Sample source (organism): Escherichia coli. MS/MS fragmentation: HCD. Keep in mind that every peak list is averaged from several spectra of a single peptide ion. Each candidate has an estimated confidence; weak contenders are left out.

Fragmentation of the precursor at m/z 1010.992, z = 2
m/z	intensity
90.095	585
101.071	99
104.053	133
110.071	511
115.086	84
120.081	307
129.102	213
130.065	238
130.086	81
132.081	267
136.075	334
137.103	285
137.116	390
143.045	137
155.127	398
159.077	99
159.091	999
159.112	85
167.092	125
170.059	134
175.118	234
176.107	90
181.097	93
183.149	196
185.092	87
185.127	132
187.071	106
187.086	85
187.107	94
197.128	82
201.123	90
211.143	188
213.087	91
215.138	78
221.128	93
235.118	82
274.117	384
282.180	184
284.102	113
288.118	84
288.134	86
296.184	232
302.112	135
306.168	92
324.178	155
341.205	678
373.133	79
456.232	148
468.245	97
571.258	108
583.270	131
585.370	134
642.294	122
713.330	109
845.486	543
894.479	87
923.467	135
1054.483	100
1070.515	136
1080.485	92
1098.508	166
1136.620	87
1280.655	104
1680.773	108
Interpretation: MPDGR(+10)EVTTTPLAADDWK(+8)
How sure: 90%
Monoisotopic mass: 2019.9691 Da; Bonds covered: 7 of 17; Protein match: Adenylosuccinate synthetase (purA, P0A7D4)
Fragment matches: immonium M 104.053, y1-H2O 137.116, y1 155.127, immonium W 159.091, internal PLA 282.180, y2-NH3 324.178, y2 341.205, internal AADD 373.133, y3 456.232, internal PLAAD 468.245, y4 571.258, internal PLAADD 583.270, y5 642.294, y6 713.330, y8 923.467, a10 1070.515, b10 1098.508, b16 1680.773